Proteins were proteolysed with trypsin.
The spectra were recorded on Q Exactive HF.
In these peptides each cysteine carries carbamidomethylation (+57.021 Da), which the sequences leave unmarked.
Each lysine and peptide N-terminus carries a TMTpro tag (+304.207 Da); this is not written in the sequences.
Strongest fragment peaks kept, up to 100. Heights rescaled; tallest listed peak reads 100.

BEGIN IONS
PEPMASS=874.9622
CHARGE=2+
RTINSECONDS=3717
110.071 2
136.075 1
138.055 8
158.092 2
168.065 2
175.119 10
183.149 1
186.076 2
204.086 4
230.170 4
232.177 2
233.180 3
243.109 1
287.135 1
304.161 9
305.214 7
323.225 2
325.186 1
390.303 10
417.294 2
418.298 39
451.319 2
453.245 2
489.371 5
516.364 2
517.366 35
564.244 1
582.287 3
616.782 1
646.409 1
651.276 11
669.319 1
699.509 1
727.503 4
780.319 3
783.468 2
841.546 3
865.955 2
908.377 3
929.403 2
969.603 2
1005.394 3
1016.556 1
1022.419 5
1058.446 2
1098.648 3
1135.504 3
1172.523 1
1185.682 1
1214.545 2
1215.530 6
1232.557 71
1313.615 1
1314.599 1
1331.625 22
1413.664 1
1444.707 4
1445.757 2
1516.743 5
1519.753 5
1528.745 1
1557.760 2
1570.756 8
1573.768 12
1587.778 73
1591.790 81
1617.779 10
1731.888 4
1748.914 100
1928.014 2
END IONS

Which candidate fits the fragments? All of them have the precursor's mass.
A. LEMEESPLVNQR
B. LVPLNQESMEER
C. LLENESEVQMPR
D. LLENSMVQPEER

B fits best.

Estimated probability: 99%
Annotation:
mz,ion
158.092,y1-NH3
175.119,y1
243.109,NQ internal
287.135,y2-NH3
304.161,y2
305.214,intact tag
325.186,PLN internal
390.303,a1
418.298,b1
453.245,PLNQ internal
489.371,a2
517.366,b2
564.244,y4
582.287,PLNQE internal
616.782,y10(2+)
651.276,y5
669.319,PLNQES internal
699.509,a4
727.503,b4
780.319,y6
841.546,b5
865.955,precursor-H2O(2+)
908.377,y7
969.603,b6
1005.394,y8-NH3
1022.419,y8
1098.648,b7
1135.504,y9
1185.682,b8
1214.545,y10-H2O
1215.530,y10-NH3
1232.557,y10
1313.615,y11-H2O
1314.599,y11-NH3
1331.625,y11
1445.757,b10
1748.914,precursor